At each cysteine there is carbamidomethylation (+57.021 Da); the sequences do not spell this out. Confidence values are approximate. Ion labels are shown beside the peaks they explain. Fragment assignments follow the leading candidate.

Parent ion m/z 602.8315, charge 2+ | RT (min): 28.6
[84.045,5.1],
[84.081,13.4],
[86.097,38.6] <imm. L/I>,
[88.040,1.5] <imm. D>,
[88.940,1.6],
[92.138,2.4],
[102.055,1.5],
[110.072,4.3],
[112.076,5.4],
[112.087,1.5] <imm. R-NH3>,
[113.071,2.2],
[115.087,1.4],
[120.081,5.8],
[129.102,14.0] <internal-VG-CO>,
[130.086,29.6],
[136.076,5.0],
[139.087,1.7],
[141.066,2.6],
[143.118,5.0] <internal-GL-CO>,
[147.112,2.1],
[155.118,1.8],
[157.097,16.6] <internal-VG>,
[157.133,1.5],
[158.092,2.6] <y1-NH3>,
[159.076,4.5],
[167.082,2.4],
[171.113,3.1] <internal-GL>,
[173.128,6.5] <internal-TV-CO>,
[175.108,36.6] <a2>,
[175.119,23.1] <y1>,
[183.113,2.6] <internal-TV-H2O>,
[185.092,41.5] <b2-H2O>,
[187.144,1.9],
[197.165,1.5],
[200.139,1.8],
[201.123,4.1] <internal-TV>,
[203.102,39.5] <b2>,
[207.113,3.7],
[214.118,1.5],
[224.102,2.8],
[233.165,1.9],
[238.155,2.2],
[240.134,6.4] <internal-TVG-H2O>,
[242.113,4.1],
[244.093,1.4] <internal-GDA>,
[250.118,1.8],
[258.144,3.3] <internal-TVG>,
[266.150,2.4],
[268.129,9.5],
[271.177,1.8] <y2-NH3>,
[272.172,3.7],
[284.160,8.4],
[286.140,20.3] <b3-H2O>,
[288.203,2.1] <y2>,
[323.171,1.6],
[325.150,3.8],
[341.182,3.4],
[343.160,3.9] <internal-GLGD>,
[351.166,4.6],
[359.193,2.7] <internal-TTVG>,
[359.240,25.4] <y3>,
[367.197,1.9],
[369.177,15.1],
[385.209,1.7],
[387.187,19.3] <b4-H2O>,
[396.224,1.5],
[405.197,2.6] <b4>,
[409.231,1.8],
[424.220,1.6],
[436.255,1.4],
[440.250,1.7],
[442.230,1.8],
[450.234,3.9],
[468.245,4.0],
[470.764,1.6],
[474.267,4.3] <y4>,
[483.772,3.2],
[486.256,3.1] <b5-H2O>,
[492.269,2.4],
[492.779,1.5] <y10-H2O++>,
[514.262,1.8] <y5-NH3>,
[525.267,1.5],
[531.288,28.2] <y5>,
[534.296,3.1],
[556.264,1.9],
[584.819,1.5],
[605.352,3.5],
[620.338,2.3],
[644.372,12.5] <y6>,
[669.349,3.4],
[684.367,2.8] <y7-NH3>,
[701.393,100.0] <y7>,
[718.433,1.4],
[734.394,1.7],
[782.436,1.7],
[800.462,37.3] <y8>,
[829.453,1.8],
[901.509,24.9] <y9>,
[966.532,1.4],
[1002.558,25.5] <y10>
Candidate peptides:
  TTTTVGLGDALR (secure, 99%)
Modifications: none
Molecular formula: C50H89N15O19
Error: +2.1 ppm
Intensity explained: 72%
Bonds covered: 10 of 11
Protein match: Formate--tetrahydrofolate ligase (fhs1, K7SWE7)
Neutral mass: 1203.648 Da
Order not shown by the fragments: none

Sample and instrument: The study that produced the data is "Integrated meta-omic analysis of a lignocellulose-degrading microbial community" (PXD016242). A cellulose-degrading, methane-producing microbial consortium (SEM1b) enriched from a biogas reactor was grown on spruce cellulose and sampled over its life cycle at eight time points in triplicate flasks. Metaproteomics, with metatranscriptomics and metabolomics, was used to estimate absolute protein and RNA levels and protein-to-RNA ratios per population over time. The sample: organism: SEM1b microbial consortium (Ruminiclostridium thermocellum, Coprothermobacter proteolyticus, Methanothermobacter thermautotrophicus and others); material: cells from culture; medium: spruce cellulose medium; time: 23 h. Cleavage enzyme: trypsin. Tandem mass spectra were obtained on Q Exactive by means of HCD fragmentation.